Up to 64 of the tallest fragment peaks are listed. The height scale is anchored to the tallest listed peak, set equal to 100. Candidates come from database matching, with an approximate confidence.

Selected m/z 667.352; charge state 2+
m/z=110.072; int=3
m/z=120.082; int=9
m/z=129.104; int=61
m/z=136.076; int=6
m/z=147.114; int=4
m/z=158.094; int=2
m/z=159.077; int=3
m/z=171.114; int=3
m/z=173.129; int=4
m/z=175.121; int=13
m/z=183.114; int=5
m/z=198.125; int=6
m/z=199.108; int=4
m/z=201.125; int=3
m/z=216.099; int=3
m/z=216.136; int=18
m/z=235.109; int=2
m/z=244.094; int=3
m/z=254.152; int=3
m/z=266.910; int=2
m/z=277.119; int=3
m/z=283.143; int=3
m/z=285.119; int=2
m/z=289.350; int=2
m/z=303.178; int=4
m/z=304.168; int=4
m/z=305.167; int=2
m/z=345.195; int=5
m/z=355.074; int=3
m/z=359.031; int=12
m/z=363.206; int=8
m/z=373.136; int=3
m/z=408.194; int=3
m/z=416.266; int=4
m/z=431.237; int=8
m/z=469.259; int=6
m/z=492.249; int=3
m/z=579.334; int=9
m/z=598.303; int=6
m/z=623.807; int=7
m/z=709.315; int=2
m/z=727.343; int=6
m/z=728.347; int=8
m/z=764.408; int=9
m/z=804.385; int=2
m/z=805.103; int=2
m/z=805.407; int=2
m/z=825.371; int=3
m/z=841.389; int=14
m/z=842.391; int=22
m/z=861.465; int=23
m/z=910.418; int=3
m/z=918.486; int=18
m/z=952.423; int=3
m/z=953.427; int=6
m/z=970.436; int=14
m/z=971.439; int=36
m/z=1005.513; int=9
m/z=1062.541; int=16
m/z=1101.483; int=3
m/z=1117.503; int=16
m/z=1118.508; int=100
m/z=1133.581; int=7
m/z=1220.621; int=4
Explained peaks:
- 136.076: immonium Y
- 158.094: y1-NH3
- 173.129: a2
- 175.121: y1
- 183.114: b2-H2O
- 201.125: b2
- 216.099: internal-SAG
- 254.152: b3-H2O
- 283.143: internal-PGQ
- 303.178: y2
- 416.266: y3
- 431.237: y7^2+
- 579.334: y4
- 764.408: y6
- 861.465: y7
- 918.486: y8
- 1005.513: y9
- 1062.541: y10
- 1133.581: y11
- 1220.621: y12
Peptide matches:
* LSAGSGPGQYLQR 0.99
Elemental formula: C57H92N18O19 | Calculated monoisotopic mass: 1332.6786 Da | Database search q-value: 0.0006 | Protein match: Carnitine O-palmitoyltransferase 2, mitochondrial (CPT2, P23786) | Organism: Homo sapiens

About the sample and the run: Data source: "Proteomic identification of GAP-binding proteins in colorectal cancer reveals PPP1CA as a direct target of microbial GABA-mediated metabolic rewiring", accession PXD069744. Species sampled: Homo sapiens. Digestion was done with trypsin. Instrument = Orbitrap Fusion Lumos; fragmentation = HCD.